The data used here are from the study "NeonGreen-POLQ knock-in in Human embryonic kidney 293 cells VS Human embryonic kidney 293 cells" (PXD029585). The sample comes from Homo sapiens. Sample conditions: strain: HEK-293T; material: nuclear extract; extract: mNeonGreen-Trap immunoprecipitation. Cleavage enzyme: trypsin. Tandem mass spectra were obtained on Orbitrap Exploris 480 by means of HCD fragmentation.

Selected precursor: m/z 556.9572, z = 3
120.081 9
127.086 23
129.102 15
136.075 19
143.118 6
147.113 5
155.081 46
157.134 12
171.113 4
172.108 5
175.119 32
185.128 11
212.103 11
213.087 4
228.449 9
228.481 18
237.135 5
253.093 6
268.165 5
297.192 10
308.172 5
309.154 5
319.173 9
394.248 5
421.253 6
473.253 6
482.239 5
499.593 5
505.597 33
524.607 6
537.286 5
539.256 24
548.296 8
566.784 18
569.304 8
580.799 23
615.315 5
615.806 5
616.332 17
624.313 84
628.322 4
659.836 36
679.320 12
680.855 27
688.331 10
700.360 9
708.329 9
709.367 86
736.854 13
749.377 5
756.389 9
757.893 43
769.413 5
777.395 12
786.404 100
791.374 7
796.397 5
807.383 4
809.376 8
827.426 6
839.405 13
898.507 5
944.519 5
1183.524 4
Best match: PGPGLSSQTAGAAGWRR
Est. probability: 0.99
Lower-ranked matches: none
PTMs: none
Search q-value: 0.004
Protein: Coilin (COIL, P38432)
Location: 353-369
Order not fixed by the main ion series: T9-R16
Assigned peaks:
y(1) +R	175.119
y(9)++	473.253
y(10)++ +Q	537.286
y(11)++ +S	580.799
y(12)++ +S	624.313
y(13)++ +L	680.855
y(14)++ +G	709.367
y(15)++ +P	757.893
y(15)+++	505.597
y(16)++ +G	786.404
y(16)+++	524.607
b(2) +PG	155.081
b(4) +PG	309.154
y(7)-NH3	756.389
y(8)-NH3	827.426
y(12)-H2O++	615.315
y(12)-NH3++	615.806
y(14)-H2O++	700.360
y(15)-NH3++	749.377
y(16)-H2O++	777.395
a(2)	127.086
internal-GL-CO	143.118
internal-GL	171.113
internal-GPG	212.103
internal-PGL	268.165